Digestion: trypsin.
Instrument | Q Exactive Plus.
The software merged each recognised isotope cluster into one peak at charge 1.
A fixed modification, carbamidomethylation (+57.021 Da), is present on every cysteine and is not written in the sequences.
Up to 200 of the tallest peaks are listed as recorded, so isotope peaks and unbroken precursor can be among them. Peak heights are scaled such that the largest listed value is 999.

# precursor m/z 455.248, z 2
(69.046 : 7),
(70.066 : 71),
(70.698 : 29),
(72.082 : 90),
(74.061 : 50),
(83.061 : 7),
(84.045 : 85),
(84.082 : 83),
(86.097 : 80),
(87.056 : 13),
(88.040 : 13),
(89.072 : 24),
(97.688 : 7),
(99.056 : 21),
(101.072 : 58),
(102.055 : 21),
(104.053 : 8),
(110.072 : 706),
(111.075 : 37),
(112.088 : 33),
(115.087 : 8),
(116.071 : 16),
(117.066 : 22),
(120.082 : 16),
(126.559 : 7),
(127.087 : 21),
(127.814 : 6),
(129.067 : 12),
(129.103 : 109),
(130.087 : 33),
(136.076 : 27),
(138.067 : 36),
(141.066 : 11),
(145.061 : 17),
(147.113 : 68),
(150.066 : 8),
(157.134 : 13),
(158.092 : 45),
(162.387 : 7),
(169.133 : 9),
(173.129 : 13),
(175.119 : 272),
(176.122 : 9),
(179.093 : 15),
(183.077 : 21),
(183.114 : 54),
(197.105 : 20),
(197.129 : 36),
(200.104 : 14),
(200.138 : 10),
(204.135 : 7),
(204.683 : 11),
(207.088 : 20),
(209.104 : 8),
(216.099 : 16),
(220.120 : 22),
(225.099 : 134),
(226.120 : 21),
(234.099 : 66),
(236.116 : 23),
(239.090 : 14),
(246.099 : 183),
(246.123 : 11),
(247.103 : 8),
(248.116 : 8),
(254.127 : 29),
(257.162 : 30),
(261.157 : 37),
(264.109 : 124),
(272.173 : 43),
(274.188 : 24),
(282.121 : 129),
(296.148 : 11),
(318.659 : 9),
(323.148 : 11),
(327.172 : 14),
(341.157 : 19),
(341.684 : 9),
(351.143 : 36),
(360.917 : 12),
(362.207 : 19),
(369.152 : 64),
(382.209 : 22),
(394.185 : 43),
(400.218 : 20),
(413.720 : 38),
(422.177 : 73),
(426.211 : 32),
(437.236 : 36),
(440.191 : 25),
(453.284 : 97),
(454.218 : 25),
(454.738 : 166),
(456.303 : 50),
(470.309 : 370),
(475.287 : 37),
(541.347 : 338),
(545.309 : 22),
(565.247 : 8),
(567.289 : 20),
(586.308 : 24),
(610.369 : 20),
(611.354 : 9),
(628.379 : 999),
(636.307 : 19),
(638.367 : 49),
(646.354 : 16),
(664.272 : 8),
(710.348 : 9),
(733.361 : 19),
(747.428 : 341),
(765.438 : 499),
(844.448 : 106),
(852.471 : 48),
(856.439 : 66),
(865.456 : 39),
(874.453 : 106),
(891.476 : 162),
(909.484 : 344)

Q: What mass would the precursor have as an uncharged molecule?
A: First m/z − 1.00728, then × 2: 908.481 Da.

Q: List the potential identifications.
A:
- GSHSAPVVR - secure, 99%

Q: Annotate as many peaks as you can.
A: 175.12 = y1, 274.19 = y2, 470.31 = y4, 541.35 = y5, 628.38 = y6, 765.44 = y7, 852.47 = y8, 145.06 = b2, 282.12 = b3, 369.15 = b4, 440.19 = b5, 636.31 = b7, 318.66 = b7++, 158.09 = y1-NH3, 257.16 = y2-NH3, 453.28 = y4-NH3, 610.37 = y6-H2O, 611.35 = y6-NH3, 747.43 = y7-H2O, 264.11 = b3-H2O, 351.14 = b4-H2O, 422.18 = b5-H2O, 117.07 = a2, 254.13 = a3, 341.16 = a4, 169.13 = internal-PV-CO, 197.11 = internal-SH-CO, 197.13 = internal-PV, 207.09 = internal-SH-H2O, 225.10 = internal-SH, 70.07 = imm(P), 72.08 = imm(V), 110.07 = imm(H), 112.09 = imm(R-NH3), 111.08 = imm(H) isotope, 176.12 = y1 isotope

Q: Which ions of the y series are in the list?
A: y1, y2, y4, y5, y6, y7 and y8.

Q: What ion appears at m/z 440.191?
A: For m/z 440.191, the assignment is b5: the first 5 residues (GSHSA), charge 1+.